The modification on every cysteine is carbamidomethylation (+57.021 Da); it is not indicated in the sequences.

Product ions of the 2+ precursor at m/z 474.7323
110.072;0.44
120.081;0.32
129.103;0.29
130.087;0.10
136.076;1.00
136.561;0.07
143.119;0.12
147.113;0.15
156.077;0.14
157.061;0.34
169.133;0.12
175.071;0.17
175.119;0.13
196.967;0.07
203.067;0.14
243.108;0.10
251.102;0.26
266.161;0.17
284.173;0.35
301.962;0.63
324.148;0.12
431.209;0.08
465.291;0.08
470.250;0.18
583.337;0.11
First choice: SDYLWHK
ID confidence: confident
PTMs: none; Calculated mass: 947.4501 Da; Mass error: -0.1 ppm; Neutral mass: 947.450 Da; Residues the ladder does not order: S1-D2
Fragment matches: 136.076 [Imm-Y], 110.072 [Imm-H], 284.173 [y2], 129.103 [y1-H2O], 470.250 [y3], 175.071 [a2], 266.161 [y2-H2O], 147.113 [y1], 203.067 [b2], 324.148 [WH internal], 583.337 [y4], 130.087 [y1-NH3]

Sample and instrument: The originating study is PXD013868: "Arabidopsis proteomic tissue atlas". Species sampled: Arabidopsis thaliana. The sample: strain: Columbia-0; genotype: wild type. The sample was digested using trypsin. These are HCD spectra acquired on Q Exactive HF.